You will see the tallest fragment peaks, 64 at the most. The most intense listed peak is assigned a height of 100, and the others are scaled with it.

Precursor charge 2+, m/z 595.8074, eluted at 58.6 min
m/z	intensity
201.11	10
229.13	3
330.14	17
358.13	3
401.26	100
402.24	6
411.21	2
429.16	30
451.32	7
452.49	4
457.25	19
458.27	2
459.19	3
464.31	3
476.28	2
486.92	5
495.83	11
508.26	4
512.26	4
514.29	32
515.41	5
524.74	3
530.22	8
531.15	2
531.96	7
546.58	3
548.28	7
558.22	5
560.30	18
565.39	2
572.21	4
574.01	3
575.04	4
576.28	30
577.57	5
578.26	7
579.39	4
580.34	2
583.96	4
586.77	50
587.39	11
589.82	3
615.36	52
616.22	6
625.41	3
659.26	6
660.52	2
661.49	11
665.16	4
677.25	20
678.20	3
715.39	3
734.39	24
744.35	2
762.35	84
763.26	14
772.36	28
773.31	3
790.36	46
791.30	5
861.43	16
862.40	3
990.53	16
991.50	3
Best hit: AEEVFTLPER
Match probability: 0.99
Mods: none
Share of listed intensity explained: 78%
Species: Homo sapiens
Precursor neutral mass: 1189.600 Da
Order not fixed by the main ion series: P8-R10
Marked peaks:
  401.26 y3
  762.35 y6
  615.36 y5
  586.77 p-H2O++
  790.36 b7
  514.29 y4
  429.16 b4
  576.28 b5
  772.36 b7-H2O
  677.25 b6
  560.30 y9++
  330.14 b3
  861.43 y7
  990.53 y8
  763.26 y6 iso1
  495.83 y8++
  201.11 b2
  548.28 a5
  659.26 b6-H2O
  616.22 y5 iso1
  402.24 y3 iso1
  791.30 b7 iso1
  558.22 b5-H2O
  515.41 y4 iso1
  678.20 b6 iso1
  991.50 y8 iso1
  773.31 b7-H2O iso1
  862.40 y7 iso1
  744.35 y6-H2O
  411.21 b4-H2O

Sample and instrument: In terms of species, the sample is from Homo sapiens. The study used BioID proximity labelling to identify proteins near the receptor tyrosine kinase ALK in neuroblastoma cells. Cells expressing inducible ALK-BirA* fusions were stimulated with ALKAL ligands with or without the ALK inhibitor lorlatinib. Biotinylated proteins were pulled down and quantified by TMT multiplexing. Experimental condition: strain: neuroblastoma cell line expressing inducible ALK-BirA*; material: cells; extract: streptavidin pull-down of biotinylated proteins. enzyme=trypsin. The spectra come from Orbitrap Fusion Lumos, and fragmentation was by CID. Fragment tolerance: 0.5 m/z.